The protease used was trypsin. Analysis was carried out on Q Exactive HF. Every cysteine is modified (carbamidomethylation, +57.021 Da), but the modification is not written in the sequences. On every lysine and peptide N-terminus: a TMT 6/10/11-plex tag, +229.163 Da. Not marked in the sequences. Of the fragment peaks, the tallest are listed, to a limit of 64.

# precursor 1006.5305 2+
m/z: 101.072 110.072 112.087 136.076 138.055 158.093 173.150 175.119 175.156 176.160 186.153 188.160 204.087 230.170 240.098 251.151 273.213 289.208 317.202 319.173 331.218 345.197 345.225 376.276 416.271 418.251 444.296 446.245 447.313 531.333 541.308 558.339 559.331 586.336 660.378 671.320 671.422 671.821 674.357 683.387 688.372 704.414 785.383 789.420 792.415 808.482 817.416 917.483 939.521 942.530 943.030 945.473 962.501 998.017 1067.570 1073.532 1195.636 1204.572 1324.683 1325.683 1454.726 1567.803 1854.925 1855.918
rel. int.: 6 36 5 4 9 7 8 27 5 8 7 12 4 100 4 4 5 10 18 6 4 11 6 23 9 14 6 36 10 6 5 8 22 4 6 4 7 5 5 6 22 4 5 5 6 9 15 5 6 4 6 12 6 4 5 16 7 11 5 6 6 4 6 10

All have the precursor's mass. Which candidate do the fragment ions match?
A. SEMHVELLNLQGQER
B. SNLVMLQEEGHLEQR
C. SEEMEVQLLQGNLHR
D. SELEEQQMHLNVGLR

Option: D; peptide: SELEEQQMHLNVGLR. Ion types: b and y; matched: 3 for A, 2 for B, 3 for C and 20 for D.

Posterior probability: 99%
Identified fragments: {"101.072": "imm. Q", "110.072": "imm. H", "112.087": "imm. R-NH3", "158.093": "y_1-NH3", "175.119": "y_1", "230.170": "tag ion", "251.151": "internal-HL", "289.208": "a_1", "317.202": "b_1", "345.225": "y_3", "418.251": "a_2", "444.296": "y_4", "446.245": "b_2", "531.333": "a_3", "558.339": "y_5", "559.331": "b_3", "660.378": "a_4", "671.320": "b_9(2+)", "671.422": "y_6", "671.821": "b_9(2+)+i", "688.372": "b_4", "789.420": "a_5", "808.482": "y_7", "817.416": "b_5", "917.483": "a_6", "939.521": "y_8", "945.473": "b_6", "998.017": "precursor-NH3(2+)", "1067.570": "y_9", "1073.532": "b_7", "1195.636": "y_10", "1204.572": "b_8", "1324.683": "y_11", "1325.683": "y_11+i", "1454.726": "b_10"}